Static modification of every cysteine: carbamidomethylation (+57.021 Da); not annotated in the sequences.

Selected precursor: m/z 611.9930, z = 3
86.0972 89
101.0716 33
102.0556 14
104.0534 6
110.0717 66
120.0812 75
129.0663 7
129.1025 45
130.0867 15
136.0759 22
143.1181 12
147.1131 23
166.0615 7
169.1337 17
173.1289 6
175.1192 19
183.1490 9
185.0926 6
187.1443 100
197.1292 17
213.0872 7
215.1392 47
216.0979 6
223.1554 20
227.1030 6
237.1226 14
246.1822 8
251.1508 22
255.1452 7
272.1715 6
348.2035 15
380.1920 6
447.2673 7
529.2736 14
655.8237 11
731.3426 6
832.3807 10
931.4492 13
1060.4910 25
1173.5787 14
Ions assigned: [(175.1192, "y1 +R"), (272.1715, "y2 +P"), (529.2736, "y4 +EQ"), (832.3807, "y7 +TSD"), (931.4492, "y8 +V"), (1060.4910, "y9 +E"), (1173.5787, "y10 +I"), (655.8237, "y11++ +H"), (215.1392, "b2 +TL"), (255.1452, "y2-NH3"), (197.1292, "b2-H2O"), (187.1443, "a2"), (223.1554, "internal-IH-CO"), (251.1508, "internal-IH"), (348.2035, "internal-PIH"), (380.1920, "internal-HIE"), (86.0972, "immonium L/I"), (101.0716, "immonium Q"), (102.0556, "immonium E"), (110.0717, "immonium H")]
Ranked matches:
  TLVPIHIEVTSDEQPR, 0.99
Mods: none
Chemical formula: C80H132N22O27
Bonds covered: 9 of 15
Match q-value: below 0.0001
Order not fixed by the main ion series: T1-L2, V3-I5, T10-D12, E13-Q14

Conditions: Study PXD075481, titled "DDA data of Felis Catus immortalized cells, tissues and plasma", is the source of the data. Sampled organism(s): Felis catus. The peptides come from proteins digested with trypsin. MS/MS on Q Exactive HF, fragmentation by HCD.